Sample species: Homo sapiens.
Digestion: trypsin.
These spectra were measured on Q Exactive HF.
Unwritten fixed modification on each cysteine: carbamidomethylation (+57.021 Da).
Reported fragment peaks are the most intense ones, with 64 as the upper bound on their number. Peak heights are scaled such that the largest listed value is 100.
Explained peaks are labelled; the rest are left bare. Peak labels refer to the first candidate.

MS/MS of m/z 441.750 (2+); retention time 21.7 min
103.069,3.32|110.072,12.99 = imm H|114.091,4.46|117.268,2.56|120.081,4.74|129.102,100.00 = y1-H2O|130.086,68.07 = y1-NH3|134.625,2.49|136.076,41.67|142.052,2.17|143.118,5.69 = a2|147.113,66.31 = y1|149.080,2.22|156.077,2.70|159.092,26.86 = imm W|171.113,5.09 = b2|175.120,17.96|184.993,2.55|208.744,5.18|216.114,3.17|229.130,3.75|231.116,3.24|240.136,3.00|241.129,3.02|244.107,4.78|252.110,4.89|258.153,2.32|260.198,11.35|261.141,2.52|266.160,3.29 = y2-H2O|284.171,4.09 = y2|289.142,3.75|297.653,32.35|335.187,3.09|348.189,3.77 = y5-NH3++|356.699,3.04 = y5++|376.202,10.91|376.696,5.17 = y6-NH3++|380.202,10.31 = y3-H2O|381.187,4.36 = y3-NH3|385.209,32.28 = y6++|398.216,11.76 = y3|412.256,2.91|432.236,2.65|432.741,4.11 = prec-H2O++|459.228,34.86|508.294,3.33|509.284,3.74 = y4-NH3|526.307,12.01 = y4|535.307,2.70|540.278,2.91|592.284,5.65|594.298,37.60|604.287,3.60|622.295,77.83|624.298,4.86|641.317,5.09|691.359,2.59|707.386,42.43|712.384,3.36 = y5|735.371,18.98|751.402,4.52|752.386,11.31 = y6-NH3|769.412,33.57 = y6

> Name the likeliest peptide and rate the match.
1. IGWKNHK 99%